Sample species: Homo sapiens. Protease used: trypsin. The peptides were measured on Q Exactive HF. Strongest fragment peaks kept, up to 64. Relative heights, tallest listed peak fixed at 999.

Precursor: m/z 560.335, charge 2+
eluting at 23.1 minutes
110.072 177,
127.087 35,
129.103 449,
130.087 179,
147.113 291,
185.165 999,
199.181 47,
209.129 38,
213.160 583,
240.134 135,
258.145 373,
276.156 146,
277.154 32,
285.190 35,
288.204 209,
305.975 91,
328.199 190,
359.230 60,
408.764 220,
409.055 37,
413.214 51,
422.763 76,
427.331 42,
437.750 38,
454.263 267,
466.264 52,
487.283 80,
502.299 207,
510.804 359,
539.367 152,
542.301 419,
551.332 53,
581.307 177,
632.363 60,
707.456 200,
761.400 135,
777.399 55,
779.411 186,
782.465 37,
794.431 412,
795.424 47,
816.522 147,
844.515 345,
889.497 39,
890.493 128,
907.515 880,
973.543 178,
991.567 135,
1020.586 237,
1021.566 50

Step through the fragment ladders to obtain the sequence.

Precursor m/z 560.335, charge 2+, neutral mass 1118.655 Da.

y series, read from the C-terminus, starting from water plus a proton (19.018):
y1 147.113: +128.095 = K
y2 276.156: +129.043 = E
y3 413.214: +137.058 = H
y5 581.307: +168.093 = a mass that would fit A + P
y7 794.431: +213.124 = a mass that would fit G + R, or N + V
y8 907.515: +113.084 = L/I
y9 1020.586: +113.071 = L/I
The last y ion falls 99.08 short of MH+, which corresponds to V

Series: b; read from: N-terminus; start: a proton (1.007):
b2 213.160: +212.153 = a mass that would fit L/I + V
b? 539.367: +326.207 = an open gap
b? 707.456: +168.089 = a mass that would fit A + P
b? 844.515: +137.059 = H
Going from the last b ion to the whole peptide (MH+ minus water): 257.14 = a mass that would fit E + K, or R + T

Reading, N- to C-terminus: VLL[gap 213.124][gap 168.089]HEK (unresolved stretches are given as masses). Leu and Ile weigh the same, so both are written L.

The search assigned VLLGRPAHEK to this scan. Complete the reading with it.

213.124 Da is GR, whose residues add up to 213.123.
168.089 Da is PA, whose residues add up to 168.090.
Peptide mass: 1118.656 Da (calculated).

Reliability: almost certain
Peaks accounted for: H immonium = 110.072 | y1-H2O = 129.103 | y1-NH3 = 130.087 | y1 = 147.113 | a2 = 185.165 | b2 = 213.160 | y2-H2O = 258.145 | y2 = 276.156 | y3 = 413.214 | b8++ = 422.763 | y8++ = 454.263 | b9++ = 487.283 | y9++ = 510.804 | b5 = 539.367 | precursor-H2O++ = 551.332 | y5 = 581.307 | b7 = 707.456 | y7-NH3 = 777.399 | y7 = 794.431 | a8 = 816.522 | b8 = 844.515 | y8-H2O = 889.497 | y8-NH3 = 890.493 | y8 = 907.515 | y9 = 1020.586